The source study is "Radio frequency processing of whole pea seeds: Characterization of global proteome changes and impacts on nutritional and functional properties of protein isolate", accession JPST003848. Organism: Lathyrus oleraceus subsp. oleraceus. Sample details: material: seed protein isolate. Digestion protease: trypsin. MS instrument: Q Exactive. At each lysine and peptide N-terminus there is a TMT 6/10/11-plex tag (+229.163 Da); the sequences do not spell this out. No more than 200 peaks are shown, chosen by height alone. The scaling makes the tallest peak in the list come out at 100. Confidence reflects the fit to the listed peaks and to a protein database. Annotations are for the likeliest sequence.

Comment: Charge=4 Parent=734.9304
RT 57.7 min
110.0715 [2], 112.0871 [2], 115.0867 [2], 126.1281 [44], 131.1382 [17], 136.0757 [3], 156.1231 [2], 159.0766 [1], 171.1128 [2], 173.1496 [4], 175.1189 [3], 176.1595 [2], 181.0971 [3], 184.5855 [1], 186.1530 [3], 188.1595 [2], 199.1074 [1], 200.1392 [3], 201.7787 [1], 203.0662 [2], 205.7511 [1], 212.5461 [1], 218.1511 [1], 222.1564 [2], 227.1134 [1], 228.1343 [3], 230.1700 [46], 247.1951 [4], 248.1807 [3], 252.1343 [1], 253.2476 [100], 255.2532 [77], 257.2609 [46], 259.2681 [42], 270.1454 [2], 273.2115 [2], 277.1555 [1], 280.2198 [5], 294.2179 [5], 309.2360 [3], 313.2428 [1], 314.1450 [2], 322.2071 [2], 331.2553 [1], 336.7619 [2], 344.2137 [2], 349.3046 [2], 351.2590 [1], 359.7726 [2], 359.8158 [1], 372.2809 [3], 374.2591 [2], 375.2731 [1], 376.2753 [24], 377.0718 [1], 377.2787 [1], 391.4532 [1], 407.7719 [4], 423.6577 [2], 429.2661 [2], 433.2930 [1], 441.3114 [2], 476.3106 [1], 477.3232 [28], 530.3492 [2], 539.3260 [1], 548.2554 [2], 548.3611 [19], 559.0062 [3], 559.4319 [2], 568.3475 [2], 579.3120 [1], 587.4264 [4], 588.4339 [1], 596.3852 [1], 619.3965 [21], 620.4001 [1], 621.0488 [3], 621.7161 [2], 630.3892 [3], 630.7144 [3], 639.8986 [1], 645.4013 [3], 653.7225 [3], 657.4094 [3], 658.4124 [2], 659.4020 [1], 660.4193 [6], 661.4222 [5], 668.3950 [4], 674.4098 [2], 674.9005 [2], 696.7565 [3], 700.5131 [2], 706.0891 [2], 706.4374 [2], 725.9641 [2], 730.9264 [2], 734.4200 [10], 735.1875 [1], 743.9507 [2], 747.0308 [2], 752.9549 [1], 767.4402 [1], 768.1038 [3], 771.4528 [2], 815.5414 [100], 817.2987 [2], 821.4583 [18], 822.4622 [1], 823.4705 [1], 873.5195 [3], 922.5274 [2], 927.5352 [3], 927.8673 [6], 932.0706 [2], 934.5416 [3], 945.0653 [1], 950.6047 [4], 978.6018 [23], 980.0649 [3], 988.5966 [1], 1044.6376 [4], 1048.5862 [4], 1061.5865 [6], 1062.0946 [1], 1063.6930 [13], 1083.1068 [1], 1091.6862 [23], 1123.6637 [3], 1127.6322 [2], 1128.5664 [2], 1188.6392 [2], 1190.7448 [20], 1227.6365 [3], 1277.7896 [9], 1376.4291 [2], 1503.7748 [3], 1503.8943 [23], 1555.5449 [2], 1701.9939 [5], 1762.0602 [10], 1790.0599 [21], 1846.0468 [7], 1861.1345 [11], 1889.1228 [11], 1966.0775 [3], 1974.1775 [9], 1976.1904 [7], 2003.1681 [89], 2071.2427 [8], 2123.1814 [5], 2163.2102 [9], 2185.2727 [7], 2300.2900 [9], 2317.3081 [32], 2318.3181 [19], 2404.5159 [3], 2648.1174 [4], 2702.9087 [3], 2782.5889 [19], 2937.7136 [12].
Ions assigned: 112.09: immonium R-NH3, 126.13: reporter ion, 131.14: reporter ion, 136.08: immonium Y, 171.11: internal AV, 181.10: internal PT-H2O, 199.11: internal PT, 200.14: internal NL-CO, 203.07: internal SD, 228.13: internal NL, 230.17: tag ion, 252.13: internal PTA-H2O, 270.15: internal PTA, 277.16: internal YL, 294.22: b1 2+, 376.28: y1, 377.28: y1 13C, 477.32: y2, 530.35: y3-H2O, 548.36: y3, 559.43: a1, 587.43: b1, 588.43: b1 13C, 619.40: y4, 620.40: y4 13C, 668.40: b14 3+, 700.51: b2, 706.09: b15 3+, 815.54: b3, 821.46: y6, 822.46: y6 13C, 934.54: y7, 945.07: b13 2+, 950.60: a4, 978.60: b4, 980.06: y17 2+, 1048.59: y8, 1061.59: y18 2+, 1062.09: y18 2+ 13C, 1063.69: a5, 1091.69: b5, 1190.74: b6, 1277.79: b7, 1503.89: b9-NH3, 1701.99: b11-NH3, 1762.06: a12, 1790.06: b12, 1861.13: a13, 1889.12: b13, 2003.17: b14, 2185.27: b16-H2O, 2300.29: b17-H2O
Possible peptides:
1) KLDYLVSSRPTAVNLSDAATK (almost certain, 99%)
Modified residues: only the fixed ones
Chemical formula: C122[13C]12H225N30[15N]3O39
Calculated monoisotopic mass: 2935.6951 Da
Matched intensity: 52%
Source protein: Methylthioribose-1-phosphate isomerase (KIW84_013725, A0A9D5BKZ2)
Residues: 91-111
Organism: Pisum sativum
Observed mass: 2935.692 Da
Residues the ladder does not order: S8-A12, S16-D17